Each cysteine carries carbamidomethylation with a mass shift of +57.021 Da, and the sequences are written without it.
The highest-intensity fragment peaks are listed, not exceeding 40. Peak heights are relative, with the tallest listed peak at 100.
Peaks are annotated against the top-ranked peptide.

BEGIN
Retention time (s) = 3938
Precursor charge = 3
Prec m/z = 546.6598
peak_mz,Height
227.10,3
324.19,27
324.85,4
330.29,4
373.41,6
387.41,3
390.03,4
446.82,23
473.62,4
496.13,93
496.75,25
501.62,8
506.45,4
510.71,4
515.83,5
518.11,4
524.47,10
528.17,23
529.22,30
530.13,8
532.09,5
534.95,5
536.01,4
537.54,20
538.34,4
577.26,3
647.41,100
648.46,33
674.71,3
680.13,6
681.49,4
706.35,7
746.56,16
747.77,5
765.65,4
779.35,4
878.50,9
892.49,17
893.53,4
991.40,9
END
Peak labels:
| m/z | ion |
|---|---|
| 227.10 | b(2) |
| 324.19 | b(3)-H2O or y(5)^2 |
| 446.82 | b(9)^2 |
| 496.75 | b(10)^2 |
| 647.41 | y(5) |
| 648.46 | y(5) M+1 |
| 706.35 | y(13)^2 |
| 746.56 | y(6) |
| 779.35 | b(8) |
| 892.49 | b(9) |
| 893.53 | b(9) M+1 |
| 991.40 | b(10) |
Putative peptide: ILDPGLAVLVPFIDR
Reliability: 0.99
Chemical formula: C78H128N18O20
Calculated mass: 1636.9552 Da
Precursor error: +1.4 ppm
Intensity explained: 48%
Cleavages seen: 4 of 14
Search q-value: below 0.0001

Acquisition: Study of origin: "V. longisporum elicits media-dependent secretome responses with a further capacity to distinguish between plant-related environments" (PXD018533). The sample is from Verticillium longisporum. Recorded for this sample: strain: Vl43; material: culture supernatant (exoproteome); medium: simulated xylem medium; time: 4 days in test medium after 4 days pre-culture. Proteins were cut into peptides with trypsin. Setup: LTQ Orbitrap Velos, CID. MS2 resolution: low (0.5 m/z tolerance).